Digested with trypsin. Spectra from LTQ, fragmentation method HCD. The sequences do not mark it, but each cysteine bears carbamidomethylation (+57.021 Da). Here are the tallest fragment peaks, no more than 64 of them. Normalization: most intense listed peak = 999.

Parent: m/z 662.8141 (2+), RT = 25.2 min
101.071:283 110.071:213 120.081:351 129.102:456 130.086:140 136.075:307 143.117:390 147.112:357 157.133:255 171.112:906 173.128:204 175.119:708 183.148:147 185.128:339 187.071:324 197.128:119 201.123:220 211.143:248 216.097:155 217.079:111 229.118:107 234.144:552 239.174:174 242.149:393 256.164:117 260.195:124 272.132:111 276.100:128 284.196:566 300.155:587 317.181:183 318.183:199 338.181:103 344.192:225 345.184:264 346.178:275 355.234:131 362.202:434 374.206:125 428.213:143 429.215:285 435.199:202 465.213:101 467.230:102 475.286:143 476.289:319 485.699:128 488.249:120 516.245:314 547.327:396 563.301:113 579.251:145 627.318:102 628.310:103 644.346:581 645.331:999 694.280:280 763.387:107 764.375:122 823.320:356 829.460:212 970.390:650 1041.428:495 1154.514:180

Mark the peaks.
imm F at 120.081, y1-H2O at 129.102, y1-NH3 at 130.086, a2 at 143.117, y1 at 147.112, b2 at 171.112, y2 at 234.144, int(ALA) at 256.164, b3 at 284.196, b4 at 355.234, y4 at 465.213, y8^2 at 485.699, y5 at 579.251, y6 at 694.280, y7 at 823.320, y8 at 970.390, y9 at 1041.428, y10 at 1154.514

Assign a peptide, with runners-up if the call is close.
{"VALAFEDNCASK": "high"}

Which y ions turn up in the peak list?
y1, y2, y4, y5, y6, y7, y8, y9 and y10.